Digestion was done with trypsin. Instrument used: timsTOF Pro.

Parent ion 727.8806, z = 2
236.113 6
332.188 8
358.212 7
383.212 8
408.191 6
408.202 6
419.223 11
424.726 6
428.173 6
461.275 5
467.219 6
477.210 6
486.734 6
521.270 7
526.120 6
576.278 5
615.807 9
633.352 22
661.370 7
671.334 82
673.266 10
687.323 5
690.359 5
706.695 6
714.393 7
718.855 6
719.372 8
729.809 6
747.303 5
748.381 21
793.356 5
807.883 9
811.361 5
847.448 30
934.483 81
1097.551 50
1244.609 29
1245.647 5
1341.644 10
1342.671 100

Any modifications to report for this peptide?
The answer is no.

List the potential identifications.
IPFYSVDTISAGGK
Conf.: confident
Could also be: none

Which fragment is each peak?
y_4 (332.188), b_3 (358.212), int PFY (408.191), y_5 (419.223), b_4 (521.270), y_7 (633.352), y_13 2+ (671.334), p-NH3 2+ (719.372), y_8 (748.381), y_9 (847.448), y_10 (934.483), y_11 (1097.551), y_12 (1244.609), y_13 (1341.644)

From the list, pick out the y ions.
y4, y5, y7, y8, y9, y10, y11, y12 and y13.

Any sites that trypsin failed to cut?
No missed sites.

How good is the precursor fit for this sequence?
Taking 727.8799 as the calculated m/z, the error equals +0.9 ppm.